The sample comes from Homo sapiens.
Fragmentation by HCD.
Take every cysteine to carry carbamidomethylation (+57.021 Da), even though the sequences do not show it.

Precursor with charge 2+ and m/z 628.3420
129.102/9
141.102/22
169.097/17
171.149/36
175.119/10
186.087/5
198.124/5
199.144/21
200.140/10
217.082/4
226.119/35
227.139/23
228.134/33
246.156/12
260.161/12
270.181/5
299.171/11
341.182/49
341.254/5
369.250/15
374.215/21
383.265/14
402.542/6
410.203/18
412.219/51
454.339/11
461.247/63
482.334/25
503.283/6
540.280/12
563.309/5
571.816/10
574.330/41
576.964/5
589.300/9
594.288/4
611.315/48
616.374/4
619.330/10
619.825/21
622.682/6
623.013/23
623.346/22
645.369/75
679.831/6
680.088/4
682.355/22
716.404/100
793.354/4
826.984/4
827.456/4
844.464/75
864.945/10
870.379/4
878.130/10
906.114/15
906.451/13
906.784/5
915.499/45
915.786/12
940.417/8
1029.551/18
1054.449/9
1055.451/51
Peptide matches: {"(+42.01)-ALNAQAALSQAR": "99%"}
Mass error: +1.1 ppm
Bond coverage: 11 of 11
From protein: Protein ZNRD2 (ZNRD2, O60232)
Annotation: y1 at 175.119; y2 at 246.156; y3 at 374.215; y4 at 461.247; y5 at 574.330; y6 at 645.369; y7 at 716.404; y8 at 844.464; y9 at 915.499; y10 at 1029.551; y11^2 at 571.816; b2 at 227.139; b3 at 341.182; b4 at 412.219; b5 at 540.280; b6 at 611.315; b7 at 682.355; y11-NH3^2 at 563.309; b6-NH3 at 594.288; a2 at 199.144; precursor-NH3^2 at 619.825; internal NA at 186.087; internal LN-CO at 200.140; internal LN at 228.134; internal LNA at 299.171